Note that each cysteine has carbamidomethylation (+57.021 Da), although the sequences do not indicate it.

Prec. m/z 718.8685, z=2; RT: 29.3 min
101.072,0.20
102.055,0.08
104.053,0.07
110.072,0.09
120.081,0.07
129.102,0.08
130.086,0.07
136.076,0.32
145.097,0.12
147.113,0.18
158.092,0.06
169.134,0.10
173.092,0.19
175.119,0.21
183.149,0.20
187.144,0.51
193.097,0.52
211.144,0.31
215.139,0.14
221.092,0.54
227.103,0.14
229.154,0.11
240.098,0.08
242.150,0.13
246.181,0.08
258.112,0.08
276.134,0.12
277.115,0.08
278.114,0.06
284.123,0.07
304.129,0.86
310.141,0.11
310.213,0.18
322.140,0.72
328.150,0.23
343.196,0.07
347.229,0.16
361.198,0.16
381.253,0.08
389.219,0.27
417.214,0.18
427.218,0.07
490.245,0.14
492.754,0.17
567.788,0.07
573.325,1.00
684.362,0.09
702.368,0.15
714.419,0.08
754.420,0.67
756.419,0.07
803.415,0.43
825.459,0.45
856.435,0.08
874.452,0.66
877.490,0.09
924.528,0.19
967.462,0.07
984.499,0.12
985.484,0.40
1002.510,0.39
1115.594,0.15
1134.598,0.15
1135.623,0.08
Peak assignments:
| m/z | ion |
|---|---|
| 101.07 | Q immonium |
| 102.06 | E immonium |
| 129.10 | y1-H2O |
| 130.09 | y1-NH3 |
| 136.08 | Y immonium |
| 145.10 | int AT-CO |
| 147.11 | y1 |
| 173.09 | int AT |
| 187.14 | int TI-CO |
| 193.10 | a2 |
| 215.14 | int TI |
| 221.09 | b2 |
| 227.10 | int EP |
| 229.15 | y2-NH3 |
| 242.15 | int IQ |
| 246.18 | y2 |
| 304.13 | b3-H2O |
| 310.14 | int TEP-H2O |
| 322.14 | b3 |
| 328.15 | int TEP |
| 343.20 | int TIQ |
| 347.23 | y3 |
| 417.21 | b4-H2O |
| 427.22 | int PETV |
| 492.75 | y9-H2O²⁺ |
| 573.33 | y5 |
| 684.36 | y6-H2O |
| 702.37 | y6 |
| 803.42 | y7 |
| 856.44 | y8-H2O |
| 874.45 | y8 |
| 984.50 | y9-H2O |
| 985.48 | y9-NH3 |
| 1002.51 | y9 |
| 1115.59 | y10 |
Proposed sequence: GYTIQATEPETVK, firm
PTMs: none; Elemental formula: C63H101N15O23; Calculated mass: 1435.7195 Da; Precursor error: +2.1 ppm; Intensity explained: 68%; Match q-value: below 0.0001; Neutral mass: 1435.722 Da; Order taken from the database: G1-Y2, P9-E10

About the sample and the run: Protease for the digest: trypsin. Ions fragmented via HCD.